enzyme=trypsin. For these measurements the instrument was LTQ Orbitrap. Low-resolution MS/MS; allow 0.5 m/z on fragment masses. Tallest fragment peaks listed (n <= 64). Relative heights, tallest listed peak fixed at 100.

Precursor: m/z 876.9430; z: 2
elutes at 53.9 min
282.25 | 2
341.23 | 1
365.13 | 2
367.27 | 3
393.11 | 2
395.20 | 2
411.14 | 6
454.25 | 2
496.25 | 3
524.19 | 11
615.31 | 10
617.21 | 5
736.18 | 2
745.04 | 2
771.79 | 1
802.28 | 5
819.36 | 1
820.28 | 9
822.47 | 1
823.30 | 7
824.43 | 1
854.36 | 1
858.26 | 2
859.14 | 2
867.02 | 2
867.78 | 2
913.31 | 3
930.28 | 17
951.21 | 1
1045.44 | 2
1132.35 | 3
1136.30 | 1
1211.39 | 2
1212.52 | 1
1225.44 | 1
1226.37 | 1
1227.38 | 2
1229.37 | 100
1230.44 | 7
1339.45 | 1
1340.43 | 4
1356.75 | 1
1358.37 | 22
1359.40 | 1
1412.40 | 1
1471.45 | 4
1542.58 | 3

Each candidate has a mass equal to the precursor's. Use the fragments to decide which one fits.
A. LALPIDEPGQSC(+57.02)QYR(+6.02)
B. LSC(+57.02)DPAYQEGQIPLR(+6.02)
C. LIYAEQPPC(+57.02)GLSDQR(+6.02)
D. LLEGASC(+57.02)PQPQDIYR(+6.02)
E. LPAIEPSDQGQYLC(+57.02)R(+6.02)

Chosen: E (LPAIEPSDQGQYLC(+57.02)R(+6.02)). Matched b and y ions per candidate: 3 for A, 1 for B, 1 for C, 2 for D and 23 for E.

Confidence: confident, 99%
Ions assigned:
| m/z | ion |
|---|---|
| 617.21 | y4 |
| 802.28 | y6 |
| 930.28 | y7 |
| 1132.35 | y9 |
| 1229.37 | y10 |
| 615.31 | y10 2+ |
| 1358.37 | y11 |
| 1471.45 | y12 |
| 1542.58 | y13 |
| 820.28 | y14 2+ |
| 524.19 | b5 |
| 823.30 | b8 |
| 913.31 | y7-NH3 |
| 1211.39 | y10-H2O |
| 1340.43 | y11-H2O |
| 367.27 | a4 |
| 496.25 | a5 |
| 867.78 | precursor-H2O 2+ |
| 824.43 | b8 M+1 |
| 1212.52 | y10-H2O M+1 |
| 1230.44 | y10 M+1 |
| 1359.40 | y11 M+1 |